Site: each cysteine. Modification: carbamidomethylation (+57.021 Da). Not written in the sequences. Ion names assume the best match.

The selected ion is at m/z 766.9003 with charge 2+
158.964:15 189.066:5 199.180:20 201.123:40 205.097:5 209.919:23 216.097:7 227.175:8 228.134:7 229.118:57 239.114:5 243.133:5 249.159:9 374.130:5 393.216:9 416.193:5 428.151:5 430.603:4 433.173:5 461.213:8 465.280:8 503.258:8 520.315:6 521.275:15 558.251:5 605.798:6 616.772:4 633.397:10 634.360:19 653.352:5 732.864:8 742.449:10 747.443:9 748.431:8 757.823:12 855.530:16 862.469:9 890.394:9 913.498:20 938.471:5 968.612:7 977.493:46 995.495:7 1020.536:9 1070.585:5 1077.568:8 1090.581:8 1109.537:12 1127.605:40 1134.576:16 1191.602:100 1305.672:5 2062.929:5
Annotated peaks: y3 393.22, y4 521.28, y5 634.36, y6 747.44, y9 1020.54, y10 1077.57, y11 1134.58, y12 1191.60, b2 229.12, y11-CH4SO 1070.59, y12-CH4SO 1127.61, a2 201.12, int IGG 228.13
Ranking:
#1 DLIGGGSDALLQM(+15.99)VK, confident, 99%
Chemical formula: C65H113N17O23S
Theoretical neutral mass: 1531.7916 Da
Explained intensity: 47%
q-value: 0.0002
Protein match: Uncharacterized protein (NVIE_017570, A0A060HLC3)
Neutral mass: 1531.786 Da
Order not fixed by the main ion series: D1-L2, S7-A9, M13-K15

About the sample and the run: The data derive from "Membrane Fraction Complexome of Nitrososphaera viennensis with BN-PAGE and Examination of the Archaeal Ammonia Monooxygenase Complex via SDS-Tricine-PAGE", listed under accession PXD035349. The sample was sourced from Nitrososphaera viennensis EN76. Recorded for this sample: strain: EN76; material: membrane fraction; medium: freshwater medium with ammonium chloride and pyruvate; setting: continuous bioreactor culture; extract: n-dodecyl-beta-D-maltoside solubilised membrane proteins, gel bands. Digest: trypsin. Mass spectrometer: Q Exactive HF. Where isotope peaks gave a fragment's charge, it was converted to its singly charged m/z.